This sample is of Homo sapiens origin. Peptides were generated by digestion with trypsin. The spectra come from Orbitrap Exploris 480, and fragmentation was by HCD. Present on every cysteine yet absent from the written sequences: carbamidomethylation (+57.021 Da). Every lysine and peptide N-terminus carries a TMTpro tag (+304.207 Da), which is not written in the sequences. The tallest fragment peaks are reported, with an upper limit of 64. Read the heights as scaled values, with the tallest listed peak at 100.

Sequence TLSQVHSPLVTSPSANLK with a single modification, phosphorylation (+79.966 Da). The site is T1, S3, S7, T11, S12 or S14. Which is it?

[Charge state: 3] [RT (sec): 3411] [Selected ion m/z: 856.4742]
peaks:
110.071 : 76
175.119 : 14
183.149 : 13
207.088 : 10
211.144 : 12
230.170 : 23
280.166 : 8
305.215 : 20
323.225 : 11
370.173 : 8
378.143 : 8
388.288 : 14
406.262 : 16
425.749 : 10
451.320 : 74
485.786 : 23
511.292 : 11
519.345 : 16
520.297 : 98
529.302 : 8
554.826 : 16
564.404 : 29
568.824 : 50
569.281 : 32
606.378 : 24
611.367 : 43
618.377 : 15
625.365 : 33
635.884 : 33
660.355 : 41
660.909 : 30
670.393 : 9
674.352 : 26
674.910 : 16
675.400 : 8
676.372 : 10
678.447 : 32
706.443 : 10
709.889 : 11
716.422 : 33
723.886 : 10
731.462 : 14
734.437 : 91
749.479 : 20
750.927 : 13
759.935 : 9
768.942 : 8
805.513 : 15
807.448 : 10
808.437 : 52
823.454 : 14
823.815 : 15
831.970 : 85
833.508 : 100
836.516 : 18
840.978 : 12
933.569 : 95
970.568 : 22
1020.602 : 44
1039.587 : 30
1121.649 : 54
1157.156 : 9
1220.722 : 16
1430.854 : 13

What is seen for b3 at 606.378, b4 at 734.437 and b5 at 833.508 fits S7 and does not fit S3. S7 fits b7++ at 569.281, b9++ at 674.352 and y8 at 1121.649; the alternative, T11, fails to. When tested against b7++ at 569.281, y7 at 1020.602 and y8 at 1121.649, the placement at S7 holds and the placement at S12 does not. Result: site S7, TLSQVHS(+79.97)PLVTSPSANLK.

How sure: 99%
Peaks accounted for:
| m/z | ion |
|---|---|
| 451.320 | y1 |
| 564.404 | y2 |
| 678.447 | y3 |
| 749.479 | y4 |
| 836.516 | y5 |
| 933.569 | y6 |
| 1020.602 | y7 |
| 1121.649 | y8 |
| 1220.722 | y9 |
| 1430.854 | y11 |
| 406.262 | b1 |
| 519.345 | b2 |
| 606.378 | b3 |
| 734.437 | b4 |
| 833.508 | b5 |
| 970.568 | b6 |
| 485.786 | b6++ |
| 569.281 | b7++ |
| 674.352 | b9++ |
| 723.886 | b10++ |
| 716.422 | b4-H2O |
| 1039.587 | b7-H3PO4 |
| 520.297 | b7-H3PO4++ |
| 568.824 | b8-H3PO4++ |
| 625.365 | b9-H3PO4++ |
| 768.942 | b12-H3PO4++ |
| 706.443 | a4 |
| 805.513 | a5 |
| 823.815 | parent-H3PO4+++ |
| 183.149 | internal PL-CO |
| 211.144 | internal PL |
| 370.173 | internal PSAN |
| 378.143 | internal S(+79.97)PL |
| 110.071 | imm. H |
| 305.215 | cleaved tag |